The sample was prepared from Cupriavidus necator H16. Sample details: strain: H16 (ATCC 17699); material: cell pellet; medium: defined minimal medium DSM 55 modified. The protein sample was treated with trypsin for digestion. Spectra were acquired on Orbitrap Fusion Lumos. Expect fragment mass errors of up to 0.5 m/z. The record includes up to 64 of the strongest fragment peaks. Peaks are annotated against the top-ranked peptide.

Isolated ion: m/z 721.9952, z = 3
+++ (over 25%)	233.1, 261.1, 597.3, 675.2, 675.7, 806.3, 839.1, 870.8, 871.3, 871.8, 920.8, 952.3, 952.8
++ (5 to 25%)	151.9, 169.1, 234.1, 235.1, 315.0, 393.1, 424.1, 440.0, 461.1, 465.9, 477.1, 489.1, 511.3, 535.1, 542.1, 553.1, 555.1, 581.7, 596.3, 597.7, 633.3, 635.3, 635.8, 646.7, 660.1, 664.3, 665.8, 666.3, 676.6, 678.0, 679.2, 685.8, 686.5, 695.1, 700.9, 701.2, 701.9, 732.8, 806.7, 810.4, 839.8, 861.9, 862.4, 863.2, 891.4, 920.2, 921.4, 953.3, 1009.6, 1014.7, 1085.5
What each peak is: y3+ +AFR 393.1, y7+ 862.4, y10++ +SED 597.3, y11++ +V 646.7, y12++ +G 675.2, y13++ +D 732.8, y14++ +M(+15.99) 806.3, y15++ +E 871.3, y16++ +Y 952.3, y16+++ 635.3, b2+ +M(+15.99)L 261.1, b3+ +Y 424.1, b4+ +E 553.1, b4-H2O+ 535.1, a2+ 233.1, y13+++ or y8++ 489.1
Peptide matches:
1) M(+15.99)LYEM(+15.99)DGVSEDLAREAFR - 0.99
Elemental formula: C91H142N24O33S2
Share of listed intensity explained: 39%
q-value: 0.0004
Source protein: Large ribosomal subunit protein uL16 (rplP, Q0K626)
Residues: 102-119
Taxon: Cupriavidus necator
Neutral mass: 2162.964 Da
Order not shown by the fragments: M1-L2, S9-D11, L12-E15, A16-R18